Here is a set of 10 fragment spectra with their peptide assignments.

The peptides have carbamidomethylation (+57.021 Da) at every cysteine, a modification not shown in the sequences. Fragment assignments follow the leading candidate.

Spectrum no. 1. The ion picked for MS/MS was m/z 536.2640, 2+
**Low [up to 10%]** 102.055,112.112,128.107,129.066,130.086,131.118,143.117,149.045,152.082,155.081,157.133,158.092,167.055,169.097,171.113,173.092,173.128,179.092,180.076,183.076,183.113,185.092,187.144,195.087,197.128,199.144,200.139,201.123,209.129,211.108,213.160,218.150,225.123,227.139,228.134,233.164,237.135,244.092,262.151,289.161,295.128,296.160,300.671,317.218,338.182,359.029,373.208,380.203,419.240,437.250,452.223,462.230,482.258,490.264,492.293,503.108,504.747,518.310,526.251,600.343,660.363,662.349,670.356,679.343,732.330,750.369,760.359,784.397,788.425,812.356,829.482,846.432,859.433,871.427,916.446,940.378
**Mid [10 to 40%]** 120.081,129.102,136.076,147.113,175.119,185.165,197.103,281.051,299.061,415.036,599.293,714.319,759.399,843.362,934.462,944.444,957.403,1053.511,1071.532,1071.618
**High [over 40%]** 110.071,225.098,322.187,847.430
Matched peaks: y1 +R (175.119), y2 +F (322.187), y5 +LED (679.343), y7 +PA (847.430), y8 +S (934.462), b2 +HS (225.098), y1-NH3 (158.092), y8-H2O (916.446), b7-H2O (732.330), a2 (197.103), internal PALED (526.251), E immonium (102.055), H immonium (110.071), F immonium (120.081)
Candidate: HSPALEDFR [confident]
Cleavages seen: 5 of 8
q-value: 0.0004
Measured neutral mass: 1070.513 Da

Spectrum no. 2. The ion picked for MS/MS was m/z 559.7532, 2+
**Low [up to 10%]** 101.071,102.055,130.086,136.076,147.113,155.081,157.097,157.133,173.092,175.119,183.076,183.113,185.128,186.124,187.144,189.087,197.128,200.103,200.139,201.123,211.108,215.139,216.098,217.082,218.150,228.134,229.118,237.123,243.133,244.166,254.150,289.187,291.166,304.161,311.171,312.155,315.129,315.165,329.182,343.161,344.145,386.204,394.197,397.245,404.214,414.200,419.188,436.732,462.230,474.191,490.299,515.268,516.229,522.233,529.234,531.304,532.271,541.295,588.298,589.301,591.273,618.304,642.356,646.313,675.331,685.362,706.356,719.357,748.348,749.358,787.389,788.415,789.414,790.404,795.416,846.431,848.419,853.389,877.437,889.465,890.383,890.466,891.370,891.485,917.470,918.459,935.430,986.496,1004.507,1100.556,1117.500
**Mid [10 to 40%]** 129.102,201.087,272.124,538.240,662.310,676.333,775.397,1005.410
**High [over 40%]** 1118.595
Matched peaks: y1 +R (175.119), y2 +E (304.161), y3 +D (419.188), y4 +L (532.271), y5 +N (646.313), y7 +DE (890.383), y8 +D (1005.410), b2 +LD (229.118), b3 +D (344.145), b2-H2O (211.108), a2 (201.123), E immonium (102.055)
Candidate: LDDENLDER [fairly confident]
Cleavages seen: 8 of 8
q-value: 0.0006
Measured neutral mass: 1117.492 Da

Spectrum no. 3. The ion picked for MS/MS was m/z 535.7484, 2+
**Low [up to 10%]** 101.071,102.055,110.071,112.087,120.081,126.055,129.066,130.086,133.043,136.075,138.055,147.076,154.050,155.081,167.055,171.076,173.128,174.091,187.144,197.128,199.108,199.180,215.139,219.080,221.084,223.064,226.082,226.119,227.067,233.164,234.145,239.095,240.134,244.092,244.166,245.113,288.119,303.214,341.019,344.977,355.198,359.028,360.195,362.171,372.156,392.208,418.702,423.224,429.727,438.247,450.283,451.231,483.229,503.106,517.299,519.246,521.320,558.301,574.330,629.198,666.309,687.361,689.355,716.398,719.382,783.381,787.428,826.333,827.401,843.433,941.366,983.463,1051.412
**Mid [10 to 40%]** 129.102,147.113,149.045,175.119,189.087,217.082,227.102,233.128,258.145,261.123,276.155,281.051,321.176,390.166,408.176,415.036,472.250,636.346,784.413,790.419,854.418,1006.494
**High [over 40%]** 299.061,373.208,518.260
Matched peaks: y1 +R (175.119), y2 +K (303.214), y3 +F (450.283), y4 +A (521.320), y5 +D (636.346), y6 +M(+15.99) (783.381), y7 +A (854.418), y8 +E (983.463), b2 +SE (217.082), b3 +A (288.119), y6-CH4SO (719.382), y7-CH4SO (790.419), y8-H2O 2+ (483.229), a2 (189.087), E immonium (102.055), R-NH3 immonium (112.087), F immonium (120.081)
Candidate: SEAM(+15.99)DAFKR [confident]
Cleavages seen: 8 of 8
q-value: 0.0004
Measured neutral mass: 1069.482 Da

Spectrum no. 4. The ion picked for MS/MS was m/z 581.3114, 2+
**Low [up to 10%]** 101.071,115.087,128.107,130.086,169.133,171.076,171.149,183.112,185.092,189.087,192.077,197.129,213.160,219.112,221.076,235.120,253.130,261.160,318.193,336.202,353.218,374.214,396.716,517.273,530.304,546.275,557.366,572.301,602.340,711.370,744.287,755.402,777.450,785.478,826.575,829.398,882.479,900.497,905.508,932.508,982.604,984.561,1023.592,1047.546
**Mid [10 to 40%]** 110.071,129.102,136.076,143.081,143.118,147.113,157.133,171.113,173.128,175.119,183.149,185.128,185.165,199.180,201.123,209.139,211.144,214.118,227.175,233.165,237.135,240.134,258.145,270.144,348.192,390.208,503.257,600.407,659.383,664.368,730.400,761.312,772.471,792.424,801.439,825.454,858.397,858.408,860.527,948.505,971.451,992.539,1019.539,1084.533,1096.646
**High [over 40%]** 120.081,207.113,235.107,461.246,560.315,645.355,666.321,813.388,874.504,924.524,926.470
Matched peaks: y1 +R (175.119), y4 +QWL (602.340), y5 +Q (730.400), y6 +A (801.439), y7 +F (948.505), y8 +A (1019.539), b2 +AA (143.081), b3 +A (214.118), a2 (115.087), prec-H2O 2+ (572.301), Q immonium (101.071), F immonium (120.081)
Candidate: AAAFAQQWLR [fairly confident]
Cleavages seen: 6 of 9
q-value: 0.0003
Measured neutral mass: 1160.608 Da

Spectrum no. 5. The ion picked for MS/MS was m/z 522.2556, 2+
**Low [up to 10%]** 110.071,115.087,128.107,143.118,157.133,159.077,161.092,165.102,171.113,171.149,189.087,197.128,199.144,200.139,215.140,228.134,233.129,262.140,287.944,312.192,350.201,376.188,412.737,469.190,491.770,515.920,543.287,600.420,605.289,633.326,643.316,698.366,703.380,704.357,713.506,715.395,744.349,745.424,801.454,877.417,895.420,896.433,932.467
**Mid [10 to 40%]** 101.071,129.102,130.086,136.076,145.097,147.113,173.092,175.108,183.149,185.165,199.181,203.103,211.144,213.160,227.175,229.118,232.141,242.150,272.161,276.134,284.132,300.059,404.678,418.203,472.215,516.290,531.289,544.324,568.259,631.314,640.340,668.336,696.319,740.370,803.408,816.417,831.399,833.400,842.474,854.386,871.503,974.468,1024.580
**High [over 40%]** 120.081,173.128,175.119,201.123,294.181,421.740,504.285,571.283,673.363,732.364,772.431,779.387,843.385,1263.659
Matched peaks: y1 +R (175.119), y3 +M(+15.99)M(+15.99) (469.190), y4 +V (568.259), y5 +Q (696.319), y6 +F (843.385), b2 +TV (201.123), y6-CH4SO (779.387), a2 (173.128), Q immonium (101.071), F immonium (120.081)
Candidate: TVFQVM(+15.99)M(+15.99)R [confident]
Cleavages seen: 5 of 7
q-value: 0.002
Measured neutral mass: 1042.497 Da

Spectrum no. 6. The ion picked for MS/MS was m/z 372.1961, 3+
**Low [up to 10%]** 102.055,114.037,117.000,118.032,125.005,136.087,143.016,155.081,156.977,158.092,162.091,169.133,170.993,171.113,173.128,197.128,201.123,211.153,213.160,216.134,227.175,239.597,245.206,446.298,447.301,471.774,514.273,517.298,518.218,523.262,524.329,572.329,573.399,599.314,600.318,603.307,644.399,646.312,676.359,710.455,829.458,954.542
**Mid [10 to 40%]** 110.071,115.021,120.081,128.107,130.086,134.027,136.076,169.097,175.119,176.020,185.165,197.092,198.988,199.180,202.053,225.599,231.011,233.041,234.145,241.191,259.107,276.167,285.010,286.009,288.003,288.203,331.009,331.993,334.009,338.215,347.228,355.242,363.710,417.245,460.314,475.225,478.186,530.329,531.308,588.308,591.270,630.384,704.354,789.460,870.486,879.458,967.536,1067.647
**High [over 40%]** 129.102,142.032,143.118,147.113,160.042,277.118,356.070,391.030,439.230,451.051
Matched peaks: y1 +K (147.113), y2 +S (234.145), y3 +L (347.228), y4 +I (460.314), y5 +L (573.399), y6 +H (710.455), y7 +C (870.486), y8 +P (967.536), y1-H2O (129.102), y1-NH3 (130.086), y2-H2O (216.134), b4-CH4SO (478.186), b5-CH4SO (591.270), b6-CH4SO (704.354), H immonium (110.071)
Candidate: M(+15.99)PCHLILSK [fairly confident]
Cleavages seen: 8 of 8
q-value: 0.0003
Measured neutral mass: 1113.566 Da

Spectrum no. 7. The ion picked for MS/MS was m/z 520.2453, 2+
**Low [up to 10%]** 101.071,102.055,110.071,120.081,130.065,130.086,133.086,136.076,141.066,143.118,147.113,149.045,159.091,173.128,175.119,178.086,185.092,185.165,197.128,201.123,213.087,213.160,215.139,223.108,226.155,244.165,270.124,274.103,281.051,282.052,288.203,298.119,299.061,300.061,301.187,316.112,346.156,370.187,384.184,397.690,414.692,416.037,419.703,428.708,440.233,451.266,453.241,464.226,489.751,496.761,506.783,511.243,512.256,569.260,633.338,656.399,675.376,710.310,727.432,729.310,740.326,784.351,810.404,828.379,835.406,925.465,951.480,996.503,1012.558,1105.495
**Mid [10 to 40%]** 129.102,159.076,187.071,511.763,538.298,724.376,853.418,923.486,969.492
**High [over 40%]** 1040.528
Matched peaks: y1 +R (175.119), y2 +L (288.203), y3 +Y (451.266), y4 +S (538.298), y5 +W (724.376), y6 +E (853.418), b2 +GE (187.071), b3 +E (316.112), y6-H2O (835.406), a2 (159.076), prec-H2O 2+ (511.243), E immonium (102.055), Y immonium (136.076), W immonium (159.091)
Candidate: GEEWSYLR [confident]
Cleavages seen: 6 of 7
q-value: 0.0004
Measured neutral mass: 1038.476 Da

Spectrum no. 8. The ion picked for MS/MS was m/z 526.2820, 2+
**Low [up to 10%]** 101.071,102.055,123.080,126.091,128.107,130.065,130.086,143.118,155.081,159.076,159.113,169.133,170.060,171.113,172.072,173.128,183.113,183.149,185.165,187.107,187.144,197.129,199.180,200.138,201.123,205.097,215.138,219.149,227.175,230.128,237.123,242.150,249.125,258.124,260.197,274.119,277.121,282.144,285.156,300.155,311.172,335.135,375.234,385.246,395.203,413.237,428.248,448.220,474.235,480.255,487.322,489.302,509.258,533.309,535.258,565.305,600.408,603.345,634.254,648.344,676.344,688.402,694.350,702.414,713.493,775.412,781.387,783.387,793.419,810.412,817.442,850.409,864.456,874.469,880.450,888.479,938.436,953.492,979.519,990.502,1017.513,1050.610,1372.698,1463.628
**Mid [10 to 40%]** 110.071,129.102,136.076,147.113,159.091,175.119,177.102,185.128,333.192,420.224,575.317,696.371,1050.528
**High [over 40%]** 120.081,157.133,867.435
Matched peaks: y1 +K (147.113), y2 +W (333.192), y3 +S (420.224), y4 +L (533.309), y5 +Y (696.371), y6 +N (810.412), y7 +G (867.435), b2 +AL (185.128), b3 +G (242.150), y1-H2O (129.102), y1-NH3 (130.086), y7-NH3 (850.409), a2 (157.133), internal LG-CO (143.118), internal LG (171.113), internal GN (172.072), internal LS-CO (173.128), internal LS-H2O (183.113), internal LS (201.123), internal SW (274.119), internal LGN (285.156), internal GNY (335.135), internal LGNY (448.220), Y immonium (136.076), W immonium (159.091)
Candidate: ALGNYLSWK [confident]
Cleavages seen: 7 of 8
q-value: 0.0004
Measured neutral mass: 1050.549 Da

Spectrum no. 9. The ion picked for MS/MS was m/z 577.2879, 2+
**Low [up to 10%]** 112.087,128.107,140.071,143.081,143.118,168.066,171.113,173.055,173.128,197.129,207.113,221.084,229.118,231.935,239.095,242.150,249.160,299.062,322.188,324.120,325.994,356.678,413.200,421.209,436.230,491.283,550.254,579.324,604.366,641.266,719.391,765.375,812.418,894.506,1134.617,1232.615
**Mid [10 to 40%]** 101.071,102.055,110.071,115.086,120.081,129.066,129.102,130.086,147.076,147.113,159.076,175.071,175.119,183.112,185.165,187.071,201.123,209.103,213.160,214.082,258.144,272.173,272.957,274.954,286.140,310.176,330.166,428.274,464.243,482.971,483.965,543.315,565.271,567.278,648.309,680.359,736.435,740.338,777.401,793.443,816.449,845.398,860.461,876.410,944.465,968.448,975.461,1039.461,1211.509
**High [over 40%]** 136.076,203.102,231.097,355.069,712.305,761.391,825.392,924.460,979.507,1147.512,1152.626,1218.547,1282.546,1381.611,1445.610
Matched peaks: y1 +K (147.113), y2 +Y (310.176), y4 +QE (567.278), y5 +L (680.359), y6 +L (793.443), y8 +GE (979.507), b2 +SS (175.071), y1-H2O (129.102), y1-NH3 (130.086), y3-H2O (421.209), y4-NH3 (550.254), b3-H2O (214.082), a2 (147.076), Q immonium (101.071), E immonium (102.055), Y immonium (136.076)
Candidate: SSGELLQEYK [fairly confident]
Cleavages seen: 6 of 9
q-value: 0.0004
Measured neutral mass: 1152.561 Da

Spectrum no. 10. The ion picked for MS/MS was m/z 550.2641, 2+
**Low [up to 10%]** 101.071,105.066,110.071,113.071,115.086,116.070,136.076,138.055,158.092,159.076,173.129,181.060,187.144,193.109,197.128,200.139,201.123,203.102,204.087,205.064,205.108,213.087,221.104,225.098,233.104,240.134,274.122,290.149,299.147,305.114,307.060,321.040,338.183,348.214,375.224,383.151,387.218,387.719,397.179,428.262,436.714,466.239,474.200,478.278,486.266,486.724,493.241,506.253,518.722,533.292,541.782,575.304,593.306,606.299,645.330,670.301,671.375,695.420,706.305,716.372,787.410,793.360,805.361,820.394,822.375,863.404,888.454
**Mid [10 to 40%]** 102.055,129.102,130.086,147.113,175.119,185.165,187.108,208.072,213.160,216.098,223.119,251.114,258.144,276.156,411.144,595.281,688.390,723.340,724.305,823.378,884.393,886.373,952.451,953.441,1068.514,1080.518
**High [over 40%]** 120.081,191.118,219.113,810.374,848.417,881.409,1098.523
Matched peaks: y1 +R (175.119), y2 +Y (338.183), y3 +Q (466.239), y4 +E (595.281), y5 +Q (723.340), y6 +S (810.374), y7 +A (881.409), y8 +A (952.451), b2 +FA (219.113), b3 +A (290.149), y1-NH3 (158.092), y6-NH3 2+ (397.179), y7-H2O (863.404), a2 (191.118), Q immonium (101.071), E immonium (102.055), F immonium (120.081), Y immonium (136.076)
Candidate: FAASQEQYR [confident]
Cleavages seen: 8 of 8
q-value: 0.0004
Measured neutral mass: 1098.514 Da

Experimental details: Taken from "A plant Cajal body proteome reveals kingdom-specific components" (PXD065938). Sample organism: Nicotiana benthamiana. Proteolytic enzyme: trypsin. Peaks come from MaxQuant's processed lists, in which most multiply charged fragments are given as 1+.